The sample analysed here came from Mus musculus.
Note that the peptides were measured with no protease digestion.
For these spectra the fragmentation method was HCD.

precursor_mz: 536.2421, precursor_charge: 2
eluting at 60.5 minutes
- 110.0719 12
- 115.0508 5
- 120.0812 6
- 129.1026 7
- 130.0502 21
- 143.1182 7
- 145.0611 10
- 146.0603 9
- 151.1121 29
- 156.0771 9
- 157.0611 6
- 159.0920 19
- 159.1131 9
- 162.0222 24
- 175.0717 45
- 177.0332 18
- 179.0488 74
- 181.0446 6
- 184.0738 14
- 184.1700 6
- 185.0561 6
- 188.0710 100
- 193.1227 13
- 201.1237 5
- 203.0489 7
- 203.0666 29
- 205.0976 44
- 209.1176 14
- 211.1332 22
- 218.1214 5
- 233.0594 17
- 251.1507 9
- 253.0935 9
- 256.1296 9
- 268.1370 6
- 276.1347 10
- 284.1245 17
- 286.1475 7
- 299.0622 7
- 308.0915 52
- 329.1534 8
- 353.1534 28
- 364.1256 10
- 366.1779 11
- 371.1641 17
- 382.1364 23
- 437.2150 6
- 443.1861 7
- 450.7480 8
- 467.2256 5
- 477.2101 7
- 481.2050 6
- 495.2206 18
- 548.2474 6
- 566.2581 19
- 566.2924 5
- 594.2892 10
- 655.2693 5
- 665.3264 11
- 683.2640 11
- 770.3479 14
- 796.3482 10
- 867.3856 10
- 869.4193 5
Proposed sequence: DSVEDHLAW, probability 99%
Modifications: none
Elemental formula: C47H66N12O17
Error: +2.6 ppm
Measured neutral mass: 1070.470 Da
Peak labels:
imm(H): 110.0719
imm(W): 159.0920
a2: 175.0717
b2-H2O: 185.0561
b2: 203.0666
y1: 205.0976
y2: 276.1347
b3-H2O: 284.1245
int(EDH-H2O): 364.1256
int(DHL): 366.1779
int(EDH): 382.1364
int(DHLA): 437.2150
int(VEDH): 481.2050
int(EDHL): 495.2206
a6: 655.2693
b6: 683.2640
y6: 770.3479
b7: 796.3482
b8: 867.3856
y7: 869.4193